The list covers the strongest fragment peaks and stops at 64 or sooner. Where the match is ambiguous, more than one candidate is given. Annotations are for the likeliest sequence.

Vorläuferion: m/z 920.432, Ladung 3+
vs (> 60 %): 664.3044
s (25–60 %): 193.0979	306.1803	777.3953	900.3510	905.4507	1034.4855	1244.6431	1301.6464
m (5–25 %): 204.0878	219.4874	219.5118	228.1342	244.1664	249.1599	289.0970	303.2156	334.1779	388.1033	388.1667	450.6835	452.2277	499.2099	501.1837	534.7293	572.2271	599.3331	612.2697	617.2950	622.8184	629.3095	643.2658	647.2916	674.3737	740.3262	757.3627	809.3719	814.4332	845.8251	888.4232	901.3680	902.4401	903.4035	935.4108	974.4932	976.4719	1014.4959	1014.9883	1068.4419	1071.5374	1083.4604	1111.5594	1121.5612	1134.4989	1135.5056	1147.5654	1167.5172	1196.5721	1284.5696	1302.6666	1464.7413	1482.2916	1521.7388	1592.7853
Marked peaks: a(1) (193.10); int. VAG (228.13); int. QC(+57.02) (289.10); a(2) (306.18); b(2) (334.18); y(3) (452.23); b(4) (612.27); y(10)^2 (622.82); y(5) (664.30); b(5) (740.33); y(6) (777.40); y(21)^3 (809.37); y(7)-NH3 (888.42); b(6) (900.35); y(7) (905.45); y(8) (1034.49); b(8) (1068.44); y(9) (1147.57); b(9) (1167.52); y(10) (1244.64); y(11) (1301.65); y(13) (1521.74); y(14) (1592.79)
Matches:
  (+57.02)-YIYDQC(+57.02)PAVAGYGPIEQLPDYNR | 0.65

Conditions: Derived from Homo sapiens. Recorded for this sample: material: frontal cortex; clinical group: normal. Proteolysis: trypsin. Data were collected with HCD fragmentation on Q Exactive HF.